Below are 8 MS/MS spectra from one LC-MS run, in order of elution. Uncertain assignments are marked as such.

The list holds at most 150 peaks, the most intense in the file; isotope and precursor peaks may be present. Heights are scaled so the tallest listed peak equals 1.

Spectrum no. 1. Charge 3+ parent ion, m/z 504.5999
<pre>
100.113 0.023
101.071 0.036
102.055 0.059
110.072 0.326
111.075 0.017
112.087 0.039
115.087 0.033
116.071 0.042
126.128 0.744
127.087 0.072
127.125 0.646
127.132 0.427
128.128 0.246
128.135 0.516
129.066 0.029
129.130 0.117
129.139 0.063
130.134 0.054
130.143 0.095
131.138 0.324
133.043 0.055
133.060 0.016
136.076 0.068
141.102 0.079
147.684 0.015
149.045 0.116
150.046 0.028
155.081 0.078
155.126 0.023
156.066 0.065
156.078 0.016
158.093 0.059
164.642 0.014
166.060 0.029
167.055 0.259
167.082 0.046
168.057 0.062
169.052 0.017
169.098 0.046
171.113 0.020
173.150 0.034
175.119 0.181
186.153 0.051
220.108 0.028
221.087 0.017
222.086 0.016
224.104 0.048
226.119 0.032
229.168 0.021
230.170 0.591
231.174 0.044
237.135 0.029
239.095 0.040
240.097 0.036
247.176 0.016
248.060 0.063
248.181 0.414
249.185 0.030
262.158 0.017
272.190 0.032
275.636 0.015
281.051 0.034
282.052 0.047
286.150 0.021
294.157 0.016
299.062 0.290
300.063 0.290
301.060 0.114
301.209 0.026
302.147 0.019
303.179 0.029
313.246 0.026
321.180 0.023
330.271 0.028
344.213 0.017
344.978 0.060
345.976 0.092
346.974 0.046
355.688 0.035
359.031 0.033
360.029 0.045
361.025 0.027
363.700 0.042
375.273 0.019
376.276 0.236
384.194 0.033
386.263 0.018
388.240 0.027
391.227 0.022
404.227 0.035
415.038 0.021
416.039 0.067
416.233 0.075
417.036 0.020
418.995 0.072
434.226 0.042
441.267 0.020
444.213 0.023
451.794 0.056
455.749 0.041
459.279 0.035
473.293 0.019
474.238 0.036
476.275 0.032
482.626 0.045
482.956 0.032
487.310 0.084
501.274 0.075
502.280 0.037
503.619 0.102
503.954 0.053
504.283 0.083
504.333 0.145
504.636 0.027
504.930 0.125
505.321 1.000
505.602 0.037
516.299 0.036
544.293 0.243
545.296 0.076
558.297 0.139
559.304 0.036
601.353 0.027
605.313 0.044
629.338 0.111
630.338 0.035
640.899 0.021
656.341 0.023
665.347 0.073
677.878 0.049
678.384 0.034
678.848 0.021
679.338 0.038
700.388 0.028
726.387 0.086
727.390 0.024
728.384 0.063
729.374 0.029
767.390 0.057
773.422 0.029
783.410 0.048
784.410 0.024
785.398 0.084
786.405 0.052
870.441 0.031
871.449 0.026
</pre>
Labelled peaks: 175.119 y1 +R, 303.179 y3 +GA, 404.227 y4 +T, 501.274 y5 +P, 558.297 y6 +G, 629.338 y7 +A, 726.387 y8 +P, 363.700 y8^2+, 783.410 y9 +G, 870.441 y10 +S, 416.233 b2 +(+229.16)-GE, 544.293 b4 +AG, 728.384 b6 +PS, 785.398 b7 +G, 158.093 y1-17, 286.150 y3-17, 767.390 b7-18, 388.240 a2, 459.279 a3, 516.299 a4, 226.119 int(AGP), 102.055 Imm-E, 112.087 Imm-R-17, 230.170 intact tag, 126.128 reporter ion, 127.125 reporter ion, 127.132 reporter ion, 128.128 reporter ion, 128.135 reporter ion, 129.130 reporter ion, 129.139 reporter ion, 130.134 reporter ion, 130.143 reporter ion, 131.138 reporter ion, 231.174 intact tag M+1, 502.280 y5 M+1, 545.296 b4 M+1, 559.304 y6 M+1, 630.338 y7 M+1, 727.390 y8 M+1, 784.410 y9 M+1, 786.405 b7 M+1, 871.449 y10 M+1
Assignment: (+229.16)-GEAGPSGPAGPTGAR isolated at M+1 99%
Elemental formula: C60[13C]4H104N19[15N]O22
Bonds covered: 11 of 14
Order not shown by the fragments: G1-E2, A3-G4, G13-A14

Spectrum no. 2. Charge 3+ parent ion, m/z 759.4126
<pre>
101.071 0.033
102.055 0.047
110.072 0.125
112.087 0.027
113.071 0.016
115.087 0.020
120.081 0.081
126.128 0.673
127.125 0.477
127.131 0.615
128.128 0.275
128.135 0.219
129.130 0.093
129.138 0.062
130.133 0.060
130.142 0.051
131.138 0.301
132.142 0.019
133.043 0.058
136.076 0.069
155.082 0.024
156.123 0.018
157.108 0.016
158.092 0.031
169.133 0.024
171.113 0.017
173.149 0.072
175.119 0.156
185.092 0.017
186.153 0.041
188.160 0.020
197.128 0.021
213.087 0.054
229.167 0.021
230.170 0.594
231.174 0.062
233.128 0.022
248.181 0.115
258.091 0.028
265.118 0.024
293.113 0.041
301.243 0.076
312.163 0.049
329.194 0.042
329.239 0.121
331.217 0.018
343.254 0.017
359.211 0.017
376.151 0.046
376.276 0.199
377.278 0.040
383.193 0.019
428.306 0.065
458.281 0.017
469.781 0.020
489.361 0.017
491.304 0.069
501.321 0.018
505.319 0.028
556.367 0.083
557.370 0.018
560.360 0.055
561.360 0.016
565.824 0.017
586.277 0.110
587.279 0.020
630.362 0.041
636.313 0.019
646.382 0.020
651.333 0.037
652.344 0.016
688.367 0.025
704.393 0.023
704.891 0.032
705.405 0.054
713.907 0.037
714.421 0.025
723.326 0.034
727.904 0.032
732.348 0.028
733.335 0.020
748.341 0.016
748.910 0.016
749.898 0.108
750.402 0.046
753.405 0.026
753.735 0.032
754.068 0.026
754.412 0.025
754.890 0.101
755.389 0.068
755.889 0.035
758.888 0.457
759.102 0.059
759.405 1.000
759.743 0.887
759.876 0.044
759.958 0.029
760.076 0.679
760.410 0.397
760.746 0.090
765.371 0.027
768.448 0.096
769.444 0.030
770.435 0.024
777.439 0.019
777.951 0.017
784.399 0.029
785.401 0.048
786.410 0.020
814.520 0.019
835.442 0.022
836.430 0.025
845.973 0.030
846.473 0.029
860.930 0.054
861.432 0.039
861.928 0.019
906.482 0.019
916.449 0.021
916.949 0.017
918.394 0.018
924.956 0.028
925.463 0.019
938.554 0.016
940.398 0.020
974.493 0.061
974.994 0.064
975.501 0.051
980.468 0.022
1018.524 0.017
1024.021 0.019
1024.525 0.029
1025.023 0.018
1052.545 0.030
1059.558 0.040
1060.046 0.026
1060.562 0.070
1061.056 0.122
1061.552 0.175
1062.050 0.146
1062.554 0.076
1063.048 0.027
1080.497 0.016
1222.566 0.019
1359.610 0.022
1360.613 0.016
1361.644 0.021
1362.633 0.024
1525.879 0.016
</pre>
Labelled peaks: -
Assignment: not identified

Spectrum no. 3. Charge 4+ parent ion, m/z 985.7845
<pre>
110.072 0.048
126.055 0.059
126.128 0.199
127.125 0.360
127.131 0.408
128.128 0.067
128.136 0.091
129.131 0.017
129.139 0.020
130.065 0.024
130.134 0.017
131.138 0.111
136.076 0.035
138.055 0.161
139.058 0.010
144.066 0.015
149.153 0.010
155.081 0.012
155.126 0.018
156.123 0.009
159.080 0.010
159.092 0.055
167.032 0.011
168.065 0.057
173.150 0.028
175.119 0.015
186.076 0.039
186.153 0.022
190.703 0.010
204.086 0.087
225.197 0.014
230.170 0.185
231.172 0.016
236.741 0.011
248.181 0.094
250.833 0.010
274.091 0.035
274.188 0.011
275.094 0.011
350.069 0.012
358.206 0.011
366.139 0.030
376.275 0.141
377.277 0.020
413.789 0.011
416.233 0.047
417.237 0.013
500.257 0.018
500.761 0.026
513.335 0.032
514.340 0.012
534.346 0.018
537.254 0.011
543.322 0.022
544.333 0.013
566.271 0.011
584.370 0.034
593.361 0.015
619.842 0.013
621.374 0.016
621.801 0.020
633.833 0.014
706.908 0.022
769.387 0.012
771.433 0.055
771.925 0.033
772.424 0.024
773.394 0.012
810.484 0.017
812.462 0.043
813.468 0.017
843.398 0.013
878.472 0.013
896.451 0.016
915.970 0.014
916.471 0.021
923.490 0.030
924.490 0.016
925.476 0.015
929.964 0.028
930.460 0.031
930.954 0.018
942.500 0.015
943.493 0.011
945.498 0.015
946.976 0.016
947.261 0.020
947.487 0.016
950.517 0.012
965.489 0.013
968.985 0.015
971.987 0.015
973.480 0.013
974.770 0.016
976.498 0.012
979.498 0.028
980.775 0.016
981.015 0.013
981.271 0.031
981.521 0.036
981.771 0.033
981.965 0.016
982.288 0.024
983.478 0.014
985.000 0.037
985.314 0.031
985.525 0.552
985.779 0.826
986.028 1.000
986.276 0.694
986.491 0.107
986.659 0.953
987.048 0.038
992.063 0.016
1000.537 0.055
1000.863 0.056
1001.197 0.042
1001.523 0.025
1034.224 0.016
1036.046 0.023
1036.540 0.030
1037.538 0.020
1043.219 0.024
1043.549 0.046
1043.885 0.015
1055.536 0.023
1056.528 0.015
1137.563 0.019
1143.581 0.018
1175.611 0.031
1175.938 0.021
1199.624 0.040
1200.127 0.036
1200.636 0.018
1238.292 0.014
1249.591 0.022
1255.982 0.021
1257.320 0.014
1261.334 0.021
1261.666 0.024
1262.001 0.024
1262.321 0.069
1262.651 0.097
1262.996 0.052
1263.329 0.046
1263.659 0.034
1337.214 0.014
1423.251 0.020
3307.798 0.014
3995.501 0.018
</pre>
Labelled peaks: 376.275 y1 +K(+229.16), 513.335 y2 +H, 584.370 y3 +A, 358.206 y4^2+ +M, 812.462 y5 +P, 1055.536 y7 +DQ, 706.908 y8^2+ +K(+229.16), 771.433 y9^2+ +E, 878.472 y11^2+ +VD, 1337.214 y19^2+, 416.233 b2 +(+229.16)-AD, 843.398 b5 +TYY, 500.257 b6^2+ +R, 633.833 b9^2+ +PGL, 929.964 b14^2+, 979.498 b15^2+ +V, 1036.046 b16^2+ +L, 1199.624 b19^2+ +LVD, 1000.537 b22^3+ +EK(+229.16)D, 1043.219 b23^3+ +Q, 923.490 y6-17, 981.015 prec-18^4+, 981.271 prec-17^4+, 985.525 prec^4+, 110.072 Imm-H, 136.076 Imm-Y, 230.170 intact tag, 126.128 reporter ion, 127.125 reporter ion, 127.131 reporter ion, 128.128 reporter ion, 128.136 reporter ion, 129.131 reporter ion, 129.139 reporter ion, 130.134 reporter ion, 131.138 reporter ion, 231.172 intact tag M+1, 377.277 y1 M+1, 417.237 b2 M+1, 500.761 b6^2+ M+1, 514.340 y2 M+1, 813.468 y5 M+1, 924.490 y6-17 M+1, 930.460 b14^2+ M+1, 930.954 b14^2+ M+2, 981.521 prec-17^4+ M+1, 981.771 prec-17^4+ M+2, 985.779 prec^4+ M+1, 986.028 prec^4+ M+2, 986.276 prec^4+ M+3, 1036.540 b16^2+ M+1, 1043.549 b23^3+ M+1, 1043.885 b23^3+ M+2, 1200.127 b19^2+ M+1, 1200.636 b19^2+ M+2
Assignment: (+229.16)-ADTYYRPGLPFYGQVLLVDEK(+229.16)DQPMAHK(+229.16) isolated at M+1 99%
Elemental formula: C173[13C]12H283N40[15N]3O49S
Bonds covered: 17 of 27
Order not shown by the fragments: A1-D2, T3-Y5, P7-L9, P10-Q14, V18-D19

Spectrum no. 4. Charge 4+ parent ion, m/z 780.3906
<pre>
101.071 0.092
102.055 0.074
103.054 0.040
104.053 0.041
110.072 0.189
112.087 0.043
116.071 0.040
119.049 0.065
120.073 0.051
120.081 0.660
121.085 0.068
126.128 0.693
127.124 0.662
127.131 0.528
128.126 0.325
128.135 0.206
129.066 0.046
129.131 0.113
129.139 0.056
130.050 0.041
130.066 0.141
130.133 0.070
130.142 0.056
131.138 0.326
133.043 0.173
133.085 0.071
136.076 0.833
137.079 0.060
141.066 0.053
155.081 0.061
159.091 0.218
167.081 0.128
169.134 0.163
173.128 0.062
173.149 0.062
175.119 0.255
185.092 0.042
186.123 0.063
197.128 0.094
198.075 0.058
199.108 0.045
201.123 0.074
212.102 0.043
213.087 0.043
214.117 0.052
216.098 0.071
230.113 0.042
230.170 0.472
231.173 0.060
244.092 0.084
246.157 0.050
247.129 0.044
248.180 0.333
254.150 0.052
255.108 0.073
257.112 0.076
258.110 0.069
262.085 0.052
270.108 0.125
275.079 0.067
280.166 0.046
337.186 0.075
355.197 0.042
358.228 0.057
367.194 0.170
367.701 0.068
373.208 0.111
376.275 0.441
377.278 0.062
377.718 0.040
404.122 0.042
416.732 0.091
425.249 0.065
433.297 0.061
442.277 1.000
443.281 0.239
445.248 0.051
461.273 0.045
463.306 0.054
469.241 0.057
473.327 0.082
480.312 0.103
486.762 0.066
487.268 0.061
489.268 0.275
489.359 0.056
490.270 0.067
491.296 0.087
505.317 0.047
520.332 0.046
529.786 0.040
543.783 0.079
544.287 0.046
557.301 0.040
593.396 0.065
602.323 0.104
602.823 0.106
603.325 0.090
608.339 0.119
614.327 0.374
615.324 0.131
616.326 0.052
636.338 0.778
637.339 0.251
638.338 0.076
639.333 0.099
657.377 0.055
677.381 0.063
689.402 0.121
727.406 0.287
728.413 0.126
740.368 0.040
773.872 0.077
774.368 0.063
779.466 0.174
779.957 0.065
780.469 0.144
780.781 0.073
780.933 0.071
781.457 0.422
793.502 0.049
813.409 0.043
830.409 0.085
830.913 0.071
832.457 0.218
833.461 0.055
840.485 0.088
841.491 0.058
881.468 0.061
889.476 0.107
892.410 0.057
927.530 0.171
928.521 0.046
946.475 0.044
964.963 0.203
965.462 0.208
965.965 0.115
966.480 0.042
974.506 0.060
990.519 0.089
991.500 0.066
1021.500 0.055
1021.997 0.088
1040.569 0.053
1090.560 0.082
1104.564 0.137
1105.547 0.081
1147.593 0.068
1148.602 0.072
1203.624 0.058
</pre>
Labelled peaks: 175.119 y1 +R, 246.157 y2 +A, 442.277 y4 +PV, 557.301 y5 +D, 614.327 y6 +G, 727.406 y7 +I, 840.485 y8 +L, 927.530 y9 +S, 1147.593 y11 +GY, 358.228 b2 +(+229.16)-GA, 489.268 b3 +M, 636.338 b4 +F, 832.457 b6 +PV, 889.476 b7 +G, 990.519 b8 +T, 1104.564 b9 +N, 1203.624 b10 +V, 425.249 y4-17, 355.197 y7-18^2+, 1105.547 y20-18^2+, 461.273 a3, 608.339 a4, 169.134 int(PV-28), 173.128 int(SL-28), 185.092 int(DP-28), 186.123 int(NV-28), 197.128 int(PV), 201.123 int(SL), 213.087 int(DP), 214.117 int(NV), 216.098 int(TN), 244.092 int(NE), 254.150 int(PVG), 262.085 int(TC(+57.02)), 270.108 int(GDP), 275.079 int(C(+57.02)N), 404.122 int(C(+57.02)NE), 469.241 int(PVGTN), 102.055 Imm-E, 104.053 Imm-M, 112.087 Imm-R-17, 120.081 Imm-F, 133.043 Imm-C(cam), 136.076 Imm-Y, 230.170 intact tag, 126.128 reporter ion, 127.124 reporter ion, 127.131 reporter ion, 128.126 reporter ion, 128.135 reporter ion, 129.131 reporter ion, 129.139 reporter ion, 130.133 reporter ion, 130.142 reporter ion, 131.138 reporter ion, 121.085 Imm-F M+1, 137.079 Imm-Y M+1, 231.173 intact tag M+1, 443.281 y4 M+1, 490.270 b3 M+1, 637.339 b4 M+1, 638.338 b4 M+2, 728.413 y7 M+1, 833.461 b6 M+1, 841.491 y8 M+1, 1148.602 y11 M+1
Assignment: (+229.16)-GAMFPVGTNVVYTC(+57.02)NEGYSLIGDPVAR isolated at M+2 95% / (+229.16)-GAMFPVGTNVVYTC(+57.02)N(+0.98)EGYSLIGDPVAR isolated at M+1 5%
Elemental formula: C135[13C]4H215N34[15N]O42S2
Bonds covered: 17 of 26
Order not shown by the fragments: G1-A2, P5-V6, V11-E16, G17-Y18, P24-V25

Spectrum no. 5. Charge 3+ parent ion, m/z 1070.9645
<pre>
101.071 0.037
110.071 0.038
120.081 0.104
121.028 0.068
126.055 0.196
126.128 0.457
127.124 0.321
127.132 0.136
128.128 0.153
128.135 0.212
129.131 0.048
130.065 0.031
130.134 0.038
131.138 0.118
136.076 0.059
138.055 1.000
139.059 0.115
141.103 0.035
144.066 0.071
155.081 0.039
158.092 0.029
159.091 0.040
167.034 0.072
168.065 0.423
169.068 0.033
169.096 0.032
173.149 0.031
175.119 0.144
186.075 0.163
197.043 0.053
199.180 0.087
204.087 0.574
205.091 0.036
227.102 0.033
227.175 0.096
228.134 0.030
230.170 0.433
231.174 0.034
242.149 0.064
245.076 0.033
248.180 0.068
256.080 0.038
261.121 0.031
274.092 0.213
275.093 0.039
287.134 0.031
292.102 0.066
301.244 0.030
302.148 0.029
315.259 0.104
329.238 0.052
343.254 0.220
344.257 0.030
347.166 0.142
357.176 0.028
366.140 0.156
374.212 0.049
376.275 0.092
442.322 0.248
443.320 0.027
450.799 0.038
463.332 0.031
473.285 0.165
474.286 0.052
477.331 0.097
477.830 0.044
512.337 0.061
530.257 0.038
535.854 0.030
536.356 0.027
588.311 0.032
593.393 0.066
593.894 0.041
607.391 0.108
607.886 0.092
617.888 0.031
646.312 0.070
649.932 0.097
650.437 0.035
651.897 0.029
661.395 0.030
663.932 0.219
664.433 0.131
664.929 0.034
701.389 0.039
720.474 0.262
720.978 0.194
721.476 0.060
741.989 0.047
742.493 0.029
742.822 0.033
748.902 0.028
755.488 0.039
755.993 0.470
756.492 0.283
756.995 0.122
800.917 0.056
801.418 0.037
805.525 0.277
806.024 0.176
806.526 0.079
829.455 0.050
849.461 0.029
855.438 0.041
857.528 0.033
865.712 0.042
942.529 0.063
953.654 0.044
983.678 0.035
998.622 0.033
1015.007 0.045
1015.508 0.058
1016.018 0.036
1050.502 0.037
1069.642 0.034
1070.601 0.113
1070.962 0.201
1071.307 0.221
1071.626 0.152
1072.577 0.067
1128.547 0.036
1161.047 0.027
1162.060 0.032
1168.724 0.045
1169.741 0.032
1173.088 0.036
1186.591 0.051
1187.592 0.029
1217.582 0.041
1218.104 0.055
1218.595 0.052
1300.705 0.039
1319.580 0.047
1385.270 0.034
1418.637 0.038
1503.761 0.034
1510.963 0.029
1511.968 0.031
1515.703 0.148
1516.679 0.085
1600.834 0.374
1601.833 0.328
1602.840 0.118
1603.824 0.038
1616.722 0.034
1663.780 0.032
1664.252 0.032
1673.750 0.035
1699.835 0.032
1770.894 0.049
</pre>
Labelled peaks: 175.119 y1 +R, 374.212 y3 +QA, 473.285 y4 +V, 588.311 y5 +D, 701.389 y6 +L, 829.455 y7 +Q, 942.529 y8 +I, 1186.591 y10 +DE, 1503.761 y13 +GFL, 1600.834 y14 +P, 800.917 y14^2+, 343.254 b1 +(+229.16)-I, 442.322 b2 +V, 953.654 b5 +PGK(+229.16), 477.331 b5^2+, 607.391 b7^2+ +PY, 663.932 b8^2+ +I, 720.474 b9^2+ +L, 1510.963 b10 +A, 755.993 b10^2+, 805.525 b11^2+ +V, 158.092 y1-17, 315.259 a1, 302.148 int(PGF), 357.176 int(QLD), 512.337 int(PGK(+229.16)), 530.257 int(PGFLD), 101.071 Imm-Q, 120.081 Imm-F, 136.076 Imm-Y, 230.170 intact tag, 126.128 reporter ion, 127.124 reporter ion, 127.132 reporter ion, 128.128 reporter ion, 128.135 reporter ion, 129.131 reporter ion, 130.134 reporter ion, 131.138 reporter ion, 231.174 intact tag M+1, 344.257 b1 M+1, 474.286 y4 M+1, 477.830 b5^2+ M+1, 664.433 b8^2+ M+1, 664.929 b8^2+ M+2, 720.978 b9^2+ M+1, 721.476 b9^2+ M+2, 756.492 b10^2+ M+1, 756.995 b10^2+ M+2, 801.418 y14^2+ M+1, 806.024 b11^2+ M+1, 806.526 b11^2+ M+2, 1187.592 y10 M+1, 1511.968 b10 M+1, 1601.833 y14 M+1, 1602.840 y14 M+2
Assignment: (+229.16)-IVPGK(+229.16)PYILAVPGFLDEIQLDVQAR isolated at M+1 99%
Elemental formula: C145[13C]8H247N33[15N]2O39
Bonds covered: 17 of 24
Order not shown by the fragments: P3-K5, P6-Y7, G13-L15, D16-E17, Q23-A24

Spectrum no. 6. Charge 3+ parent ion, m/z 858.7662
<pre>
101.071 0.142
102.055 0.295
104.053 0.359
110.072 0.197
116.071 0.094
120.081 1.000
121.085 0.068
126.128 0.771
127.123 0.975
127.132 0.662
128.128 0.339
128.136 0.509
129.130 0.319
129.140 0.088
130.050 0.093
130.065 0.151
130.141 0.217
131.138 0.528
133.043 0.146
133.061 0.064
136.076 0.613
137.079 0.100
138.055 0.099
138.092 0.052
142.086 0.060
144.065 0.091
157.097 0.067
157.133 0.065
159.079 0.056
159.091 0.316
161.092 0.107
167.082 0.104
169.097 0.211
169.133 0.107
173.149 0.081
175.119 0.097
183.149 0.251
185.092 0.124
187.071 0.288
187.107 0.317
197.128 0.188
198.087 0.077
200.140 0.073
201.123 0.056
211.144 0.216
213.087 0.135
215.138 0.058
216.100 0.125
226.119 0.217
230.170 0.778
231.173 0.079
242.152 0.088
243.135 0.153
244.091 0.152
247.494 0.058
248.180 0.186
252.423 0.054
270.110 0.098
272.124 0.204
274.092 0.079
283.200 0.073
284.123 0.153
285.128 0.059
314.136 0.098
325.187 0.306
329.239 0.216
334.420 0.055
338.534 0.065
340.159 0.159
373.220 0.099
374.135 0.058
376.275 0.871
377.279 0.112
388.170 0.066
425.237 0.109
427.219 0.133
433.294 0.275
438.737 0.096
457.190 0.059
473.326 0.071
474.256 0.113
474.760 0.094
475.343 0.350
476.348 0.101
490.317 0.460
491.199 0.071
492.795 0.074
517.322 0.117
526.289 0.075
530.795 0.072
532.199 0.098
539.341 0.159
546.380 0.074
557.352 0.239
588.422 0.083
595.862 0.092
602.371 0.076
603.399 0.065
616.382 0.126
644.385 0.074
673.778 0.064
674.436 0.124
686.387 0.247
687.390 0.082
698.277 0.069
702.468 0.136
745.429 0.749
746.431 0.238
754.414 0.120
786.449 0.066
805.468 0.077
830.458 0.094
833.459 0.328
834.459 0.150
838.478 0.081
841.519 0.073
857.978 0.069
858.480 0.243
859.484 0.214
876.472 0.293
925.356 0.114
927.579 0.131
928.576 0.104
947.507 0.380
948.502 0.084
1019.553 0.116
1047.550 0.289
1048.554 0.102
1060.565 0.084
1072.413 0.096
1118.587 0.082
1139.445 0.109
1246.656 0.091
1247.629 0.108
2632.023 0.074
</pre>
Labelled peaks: 517.322 b3 +(+229.16)-SLS, 616.382 b4 +V, 745.429 b5 +E, 876.472 b6 +M, 947.507 b7 +A, 1246.656 b10 +LGE, 243.135 y2-18, 102.055 Imm-E, 104.053 Imm-M, 230.170 intact tag, 126.128 reporter ion, 127.123 reporter ion, 127.132 reporter ion, 128.128 reporter ion, 128.136 reporter ion, 129.130 reporter ion, 129.140 reporter ion, 130.141 reporter ion, 131.138 reporter ion, 231.173 intact tag M+1, 746.431 b5 M+1, 948.502 b7 M+1
Assignment: (+229.16)-SLSVEMALGEPDAPSELLEGGEI isolated at M+2 85% / another sequence or form 15%
Elemental formula: C108[13C]4H183N24[15N]O41S
Bonds covered: 6 of 22
Order not shown by the fragments: S1-S3, L8-E10, P11-I23

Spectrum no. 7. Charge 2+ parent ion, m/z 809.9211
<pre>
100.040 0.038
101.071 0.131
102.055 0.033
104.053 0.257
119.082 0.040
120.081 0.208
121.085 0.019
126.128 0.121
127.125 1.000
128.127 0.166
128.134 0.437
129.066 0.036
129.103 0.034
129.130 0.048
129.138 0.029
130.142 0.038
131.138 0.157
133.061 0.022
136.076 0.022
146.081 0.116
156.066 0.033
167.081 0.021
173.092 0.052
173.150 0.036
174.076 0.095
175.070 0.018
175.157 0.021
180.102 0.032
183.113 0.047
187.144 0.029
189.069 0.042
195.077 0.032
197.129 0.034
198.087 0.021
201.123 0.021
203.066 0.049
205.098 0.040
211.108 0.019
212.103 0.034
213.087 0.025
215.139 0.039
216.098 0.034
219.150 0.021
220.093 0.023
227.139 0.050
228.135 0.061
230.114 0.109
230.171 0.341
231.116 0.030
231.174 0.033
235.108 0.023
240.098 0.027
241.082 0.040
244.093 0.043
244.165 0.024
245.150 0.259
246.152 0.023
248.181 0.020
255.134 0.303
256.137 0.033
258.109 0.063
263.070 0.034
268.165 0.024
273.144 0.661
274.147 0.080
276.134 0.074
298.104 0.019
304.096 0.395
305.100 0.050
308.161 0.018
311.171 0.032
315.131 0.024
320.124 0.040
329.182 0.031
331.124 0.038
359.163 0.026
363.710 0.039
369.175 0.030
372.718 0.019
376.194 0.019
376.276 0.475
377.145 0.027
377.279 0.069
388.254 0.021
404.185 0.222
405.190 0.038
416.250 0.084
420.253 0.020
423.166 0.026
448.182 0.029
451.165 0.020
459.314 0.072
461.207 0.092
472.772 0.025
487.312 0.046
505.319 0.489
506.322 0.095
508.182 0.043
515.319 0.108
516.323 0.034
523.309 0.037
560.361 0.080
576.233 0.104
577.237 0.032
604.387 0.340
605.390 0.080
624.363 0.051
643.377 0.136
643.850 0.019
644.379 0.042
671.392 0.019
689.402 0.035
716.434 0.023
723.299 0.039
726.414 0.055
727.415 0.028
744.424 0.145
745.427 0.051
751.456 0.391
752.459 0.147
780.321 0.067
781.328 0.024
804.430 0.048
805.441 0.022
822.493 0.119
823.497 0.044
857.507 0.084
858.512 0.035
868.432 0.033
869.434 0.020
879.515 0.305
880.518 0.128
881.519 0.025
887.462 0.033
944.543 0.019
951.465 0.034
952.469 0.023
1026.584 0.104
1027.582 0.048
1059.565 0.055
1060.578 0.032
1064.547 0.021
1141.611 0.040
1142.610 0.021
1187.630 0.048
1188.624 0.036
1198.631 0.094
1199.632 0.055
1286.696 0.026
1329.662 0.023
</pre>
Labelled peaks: 416.250 b1 +(+229.16)-W, 515.319 b2 +V, 643.377 b3 +Q, 744.424 b4 +T, 857.507 b5 +L, 944.543 b6 +S, 1059.565 b7 +D, 1187.630 b8 +Q, 1286.696 b9 +V, 315.131 y3-18, 726.414 b4-18, 388.254 a1, 716.434 a4, 101.071 Imm-Q, 102.055 Imm-E, 230.171 intact tag, 126.128 reporter ion, 127.125 reporter ion, 128.127 reporter ion, 128.134 reporter ion, 129.130 reporter ion, 129.138 reporter ion, 130.142 reporter ion, 131.138 reporter ion, 231.174 intact tag M+1, 516.323 b2 M+1, 644.379 b3 M+1, 727.415 b4-18 M+1, 745.427 b4 M+1, 858.512 b5 M+1, 1060.578 b7 M+1, 1188.624 b8 M+1
Assignment: (+229.16)-WVQTLSDQVQEG 70% / another sequence or form 30%

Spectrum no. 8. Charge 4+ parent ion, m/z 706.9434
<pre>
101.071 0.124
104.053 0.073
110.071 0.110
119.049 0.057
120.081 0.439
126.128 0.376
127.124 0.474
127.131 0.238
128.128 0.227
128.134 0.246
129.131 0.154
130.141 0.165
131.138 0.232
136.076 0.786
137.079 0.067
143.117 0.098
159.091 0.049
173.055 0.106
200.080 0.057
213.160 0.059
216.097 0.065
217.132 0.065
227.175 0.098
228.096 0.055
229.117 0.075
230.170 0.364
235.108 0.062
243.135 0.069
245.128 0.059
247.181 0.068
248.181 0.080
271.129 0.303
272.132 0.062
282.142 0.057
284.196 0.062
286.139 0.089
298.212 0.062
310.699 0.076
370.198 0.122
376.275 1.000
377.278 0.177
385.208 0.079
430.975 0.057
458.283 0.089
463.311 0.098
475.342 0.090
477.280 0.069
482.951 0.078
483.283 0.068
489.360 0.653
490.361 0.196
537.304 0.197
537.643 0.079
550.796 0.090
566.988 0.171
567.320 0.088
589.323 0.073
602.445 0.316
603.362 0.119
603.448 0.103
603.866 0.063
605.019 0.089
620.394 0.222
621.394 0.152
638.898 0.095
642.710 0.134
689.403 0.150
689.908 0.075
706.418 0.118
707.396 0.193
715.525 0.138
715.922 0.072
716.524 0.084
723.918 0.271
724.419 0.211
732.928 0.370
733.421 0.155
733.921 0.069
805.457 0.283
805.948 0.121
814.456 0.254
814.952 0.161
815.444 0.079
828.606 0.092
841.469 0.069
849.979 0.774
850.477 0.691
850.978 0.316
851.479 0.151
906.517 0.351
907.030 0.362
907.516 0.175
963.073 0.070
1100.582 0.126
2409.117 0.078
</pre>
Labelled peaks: 376.275 y1 +K(+229.16), 489.360 y2 +L, 602.445 y3 +L, 715.525 y4 +L, 828.606 y5 +L, 603.362 b6^2+, 638.898 b7^2+ +A, 689.403 b8^2+ +T, 732.928 b9^2+ +S, 814.456 b10^2+ +Y, 849.979 b11^2+ +A, 906.517 b12^2+ +L, 963.073 b13^2+ +L, 723.918 b9-18^2+, 805.457 b10-18^2+, 805.948 b10-17^2+, 841.469 b11-17^2+, 227.175 int(LL), 229.117 int(VE), 235.108 int(YA), 298.212 int(ALL), 136.076 Imm-Y, 230.170 intact tag, 126.128 reporter ion, 127.124 reporter ion, 127.131 reporter ion, 128.128 reporter ion, 128.134 reporter ion, 129.131 reporter ion, 130.141 reporter ion, 131.138 reporter ion, 137.079 Imm-Y M+1, 377.278 y1 M+1, 490.361 y2 M+1, 603.448 y3 M+1, 603.866 b6^2+ M+1, 689.908 b8^2+ M+1, 716.524 y4 M+1, 724.419 b9-18^2+ M+1, 814.952 b10^2+ M+1, 850.477 b11^2+ M+1, 850.978 b11^2+ M+2, 851.479 b11^2+ M+3
Assignment: (+229.16)-K(+229.16)LYNVEATSYALLALLLLK(+229.16) isolated at M+1 99%
Elemental formula: C126[13C]12H230N25[15N]3O33
Bonds covered: 13 of 18
Protein's organism: Canis lupus
Order not shown by the fragments: K1-E6

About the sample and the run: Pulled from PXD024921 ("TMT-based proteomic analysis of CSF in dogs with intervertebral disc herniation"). The analysed material came from Canis lupus familiaris. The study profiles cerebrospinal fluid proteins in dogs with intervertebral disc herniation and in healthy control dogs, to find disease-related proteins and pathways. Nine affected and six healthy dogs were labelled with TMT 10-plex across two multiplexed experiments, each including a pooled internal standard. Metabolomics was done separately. Digested with trypsin. These spectra were measured on Q Exactive Plus.